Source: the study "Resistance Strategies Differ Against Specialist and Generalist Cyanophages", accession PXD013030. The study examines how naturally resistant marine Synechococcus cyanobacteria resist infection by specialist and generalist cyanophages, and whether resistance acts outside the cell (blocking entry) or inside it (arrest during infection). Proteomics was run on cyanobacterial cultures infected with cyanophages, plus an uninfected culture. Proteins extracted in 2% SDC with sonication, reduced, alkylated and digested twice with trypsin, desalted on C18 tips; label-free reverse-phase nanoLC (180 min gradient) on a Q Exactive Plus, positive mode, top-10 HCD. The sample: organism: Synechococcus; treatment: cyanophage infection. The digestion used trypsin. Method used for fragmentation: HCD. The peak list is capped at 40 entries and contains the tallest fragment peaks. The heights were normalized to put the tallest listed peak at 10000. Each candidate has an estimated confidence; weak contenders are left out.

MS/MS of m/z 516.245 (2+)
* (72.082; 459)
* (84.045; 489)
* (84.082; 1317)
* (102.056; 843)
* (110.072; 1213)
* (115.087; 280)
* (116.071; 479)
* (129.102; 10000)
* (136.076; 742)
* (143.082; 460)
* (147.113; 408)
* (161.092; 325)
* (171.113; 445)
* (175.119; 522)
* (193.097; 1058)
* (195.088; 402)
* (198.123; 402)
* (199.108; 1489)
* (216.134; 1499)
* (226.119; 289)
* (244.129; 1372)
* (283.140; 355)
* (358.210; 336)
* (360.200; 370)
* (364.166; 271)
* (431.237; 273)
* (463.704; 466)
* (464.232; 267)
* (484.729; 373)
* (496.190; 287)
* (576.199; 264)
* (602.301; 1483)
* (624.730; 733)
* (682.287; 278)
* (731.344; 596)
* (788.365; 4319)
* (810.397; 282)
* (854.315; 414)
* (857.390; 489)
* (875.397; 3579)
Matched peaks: y1 (175.119); y3 (360.200); y4 (431.237); y6 (602.301); y7 (731.344); y8 (788.365); y9 (875.397); b2 (244.129); b2-H2O (226.119); b3-H2O (283.140); a1 (129.102); a2 (216.134); immonium V (72.082); immonium E-H2O (84.045); immonium E (102.056)
Putative peptide: [Carbamidomethyl]-VSGEGNAGQR, 0.80 / something unlisted, 0.20
Precursor neutral mass: 1030.475 Da